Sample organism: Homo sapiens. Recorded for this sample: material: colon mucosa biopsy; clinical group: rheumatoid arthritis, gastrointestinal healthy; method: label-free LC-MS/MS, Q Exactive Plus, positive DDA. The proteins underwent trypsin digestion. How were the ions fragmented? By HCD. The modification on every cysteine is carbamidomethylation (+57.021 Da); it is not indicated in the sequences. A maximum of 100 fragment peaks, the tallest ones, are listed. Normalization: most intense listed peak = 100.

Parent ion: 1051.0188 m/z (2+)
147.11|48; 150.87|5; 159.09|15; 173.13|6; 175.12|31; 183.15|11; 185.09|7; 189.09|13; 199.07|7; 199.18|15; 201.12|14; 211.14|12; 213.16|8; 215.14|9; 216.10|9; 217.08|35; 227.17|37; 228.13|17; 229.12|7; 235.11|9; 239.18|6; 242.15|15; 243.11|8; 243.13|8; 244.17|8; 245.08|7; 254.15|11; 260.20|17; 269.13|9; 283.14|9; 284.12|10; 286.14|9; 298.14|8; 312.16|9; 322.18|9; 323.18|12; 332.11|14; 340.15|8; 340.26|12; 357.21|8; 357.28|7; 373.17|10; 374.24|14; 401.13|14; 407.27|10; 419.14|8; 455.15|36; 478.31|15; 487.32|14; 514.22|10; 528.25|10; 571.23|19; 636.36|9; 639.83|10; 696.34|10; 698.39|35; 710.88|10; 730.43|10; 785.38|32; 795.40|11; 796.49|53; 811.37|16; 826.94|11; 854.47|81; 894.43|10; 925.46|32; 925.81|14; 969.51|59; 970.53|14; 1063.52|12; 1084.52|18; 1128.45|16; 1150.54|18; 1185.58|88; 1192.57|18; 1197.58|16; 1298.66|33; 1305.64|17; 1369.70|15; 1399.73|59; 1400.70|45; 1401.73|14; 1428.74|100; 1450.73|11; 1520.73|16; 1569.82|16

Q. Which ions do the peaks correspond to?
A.
ion	m/z
y1+ +K	147.11
y2+ +I	260.20
y3+ +F	407.27
y4+ +A	478.31
y6+ +GY	698.39
y8+ +GV	854.47
y9+ +N(deam)	969.51
y10+ +D	1084.52
y11+ +T	1185.58
y12+ +I	1298.66
y13+ +T	1399.73
y15+ +GL	1569.82
b2+ +SE	217.08
b3+ +D	332.11
b4+ +S	419.14
b2-H2O+	199.07
b4-H2O+	401.13
b5-H2O+	514.22
b6-H2O+	571.23
b8-H2O+	785.38
a2+	189.09
DSLG internal	373.17

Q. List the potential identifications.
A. SEDSLGLTITDN(deam)GVGYAFIK
Estimated confidence: very strong, 99%

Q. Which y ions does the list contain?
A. y1, y2, y3, y4, y6, y8, y9, y10, y11, y12, y13 and y15.

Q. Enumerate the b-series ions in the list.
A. b2, b3 and b4.

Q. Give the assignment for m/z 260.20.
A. The peak at m/z 260.20 comes from y2+, that is, the last 2 residues (IK), charge 1+.

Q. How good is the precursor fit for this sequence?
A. From the calculated m/z, 1051.0204, an error of -1.5 ppm follows.